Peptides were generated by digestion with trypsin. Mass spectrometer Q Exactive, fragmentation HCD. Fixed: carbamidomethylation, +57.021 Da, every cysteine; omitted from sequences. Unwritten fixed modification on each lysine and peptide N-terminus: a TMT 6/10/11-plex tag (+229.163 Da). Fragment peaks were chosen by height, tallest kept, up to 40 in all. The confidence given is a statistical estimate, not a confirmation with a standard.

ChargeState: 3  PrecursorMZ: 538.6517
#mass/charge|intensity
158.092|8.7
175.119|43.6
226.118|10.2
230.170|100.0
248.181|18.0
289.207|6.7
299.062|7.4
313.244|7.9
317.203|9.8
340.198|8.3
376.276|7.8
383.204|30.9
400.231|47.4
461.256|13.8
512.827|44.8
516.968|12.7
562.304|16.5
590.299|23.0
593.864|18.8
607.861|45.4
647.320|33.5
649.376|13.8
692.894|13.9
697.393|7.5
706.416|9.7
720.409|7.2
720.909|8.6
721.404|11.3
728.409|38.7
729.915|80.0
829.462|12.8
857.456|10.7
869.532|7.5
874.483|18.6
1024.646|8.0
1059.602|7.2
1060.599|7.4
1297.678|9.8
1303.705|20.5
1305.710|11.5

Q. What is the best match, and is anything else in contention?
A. SGSEGPLKPGAR
Reliability: 0.99

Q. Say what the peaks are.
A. 230.17 = cleaved tag | 400.23 = y4 | 607.86 = b8++ | 512.83 = y8++ | 175.12 = y1 | 647.32 = b5 | 383.20 = y4-NH3 | 590.30 = b4 | 562.30 = a4 | 461.26 = b3 | 649.38 = y11++ | 829.46 = a7 | 857.46 = b7 | 226.12 = internal PGA | 317.20 = b1 | 158.09 = y1-NH3 | 1024.65 = y8 | 289.21 = a1

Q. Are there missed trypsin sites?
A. Missed cleavages: none.

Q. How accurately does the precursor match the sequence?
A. Calc. m/z 538.6507, error +1.9 ppm.

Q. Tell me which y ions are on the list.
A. y1, y4, y8 and y11.

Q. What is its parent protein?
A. Collagen alpha-1(XVIII) chain (COL18A1, P39060), residues 1659 to 1670.